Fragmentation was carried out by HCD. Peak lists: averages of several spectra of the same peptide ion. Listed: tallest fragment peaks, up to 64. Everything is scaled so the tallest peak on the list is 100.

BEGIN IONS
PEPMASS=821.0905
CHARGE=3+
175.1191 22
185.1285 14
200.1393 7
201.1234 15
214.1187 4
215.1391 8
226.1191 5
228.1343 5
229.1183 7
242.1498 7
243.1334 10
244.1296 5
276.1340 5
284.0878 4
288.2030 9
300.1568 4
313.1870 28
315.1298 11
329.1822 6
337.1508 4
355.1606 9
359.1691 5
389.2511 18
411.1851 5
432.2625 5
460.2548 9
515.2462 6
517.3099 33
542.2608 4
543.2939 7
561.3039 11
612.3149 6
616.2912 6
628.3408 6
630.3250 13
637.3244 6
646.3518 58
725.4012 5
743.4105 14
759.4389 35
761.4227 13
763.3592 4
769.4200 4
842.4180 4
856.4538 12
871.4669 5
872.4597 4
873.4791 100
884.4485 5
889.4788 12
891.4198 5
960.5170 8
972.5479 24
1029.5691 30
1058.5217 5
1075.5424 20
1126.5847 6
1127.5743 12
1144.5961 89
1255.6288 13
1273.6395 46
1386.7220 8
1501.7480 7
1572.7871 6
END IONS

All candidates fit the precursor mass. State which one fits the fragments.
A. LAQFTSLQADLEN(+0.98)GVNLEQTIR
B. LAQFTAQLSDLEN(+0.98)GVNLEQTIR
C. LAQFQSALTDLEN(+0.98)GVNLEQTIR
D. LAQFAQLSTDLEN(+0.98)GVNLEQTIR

A fits best. Matched fragment ions of the b and y series: 23 for A, 20 for B, 19 for C and 19 for D.

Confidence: 0.99
Identified fragments: y(1) (175.1191) | y(2) (288.2030) | y(3) (389.2511) | y(4) (517.3099) | y(5) (646.3518) | y(6) (759.4389) | y(7) (873.4791) | y(8) (972.5479) | y(9) (1029.5691) | y(10) (1144.5961) | y(11) (1273.6395) | y(11) 2+ (637.3244) | y(12) (1386.7220) | y(13) (1501.7480) | y(14) (1572.7871) | b(2) (185.1285) | b(3) (313.1870) | b(4) (460.2548) | b(5) (561.3039) | b(7) (761.4227) | b(8) (889.4788) | b(9) (960.5170) | b(10) (1075.5424) | y(5)-H2O (628.3408) | y(7)-NH3 (856.4538) | y(10)-H2O (1126.5847) | y(10)-NH3 (1127.5743) | y(11)-H2O (1255.6288) | y(15)-NH3 2+ (842.4180) | b(5)-H2O (543.2939) | b(6)-H2O (630.3250) | b(7)-H2O (743.4105) | b(8)-H2O (871.4669) | b(8)-NH3 (872.4597) | b(10)-NH3 (1058.5217) | a(4) (432.2625) | internal NL-CO (200.1393) | internal SL (201.1234) | internal VN (214.1187) | internal TI (215.1391) | internal NL (228.1343) | internal DL (229.1183) | internal LQ (242.1498) | internal LE (243.1334) | internal QF (276.1340) | internal ADL (300.1568) | internal QAD (315.1298) | internal SLQ (329.1822)